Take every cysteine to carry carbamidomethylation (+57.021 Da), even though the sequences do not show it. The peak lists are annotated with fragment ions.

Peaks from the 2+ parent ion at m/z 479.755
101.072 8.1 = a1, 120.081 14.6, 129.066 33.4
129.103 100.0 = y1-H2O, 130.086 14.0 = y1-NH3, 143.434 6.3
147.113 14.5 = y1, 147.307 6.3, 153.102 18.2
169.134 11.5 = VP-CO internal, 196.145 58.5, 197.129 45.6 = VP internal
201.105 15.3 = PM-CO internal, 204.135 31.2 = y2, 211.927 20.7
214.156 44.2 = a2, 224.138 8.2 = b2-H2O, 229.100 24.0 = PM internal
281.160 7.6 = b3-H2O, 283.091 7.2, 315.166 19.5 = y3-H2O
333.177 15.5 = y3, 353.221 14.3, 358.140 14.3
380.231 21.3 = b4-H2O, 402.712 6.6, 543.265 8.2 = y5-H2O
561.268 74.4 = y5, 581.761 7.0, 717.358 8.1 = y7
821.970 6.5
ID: QIGVPMEGK
Certainty: 0.99
Mods: none | Chemical formula: C41H71N11O13S | Calculated monoisotopic mass: 957.4954 Da | Bond coverage: 5 of 8 | Measured neutral mass: 957.495 Da | Residues whose order the peaks leave open: Q1-I2, G3-V4, P5-M6

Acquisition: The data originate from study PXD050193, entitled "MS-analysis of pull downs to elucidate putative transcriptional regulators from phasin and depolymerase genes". The analysed material came from Cupriavidus necator H16. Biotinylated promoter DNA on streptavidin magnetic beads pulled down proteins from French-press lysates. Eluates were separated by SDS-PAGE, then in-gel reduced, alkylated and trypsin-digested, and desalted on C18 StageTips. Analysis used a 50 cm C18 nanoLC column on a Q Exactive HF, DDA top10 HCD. Recorded for this sample: strain: Re2058/pCB113 (derived from H16); material: promoter pull-down eluate from crude protein extract; medium: mineral salts medium with canola oil and urea; treatment: promoter DNA pull-down. Digest: trypsin. Mass spectrometer: Q Exactive HF. The software merged each recognised isotope cluster into one peak at charge 1.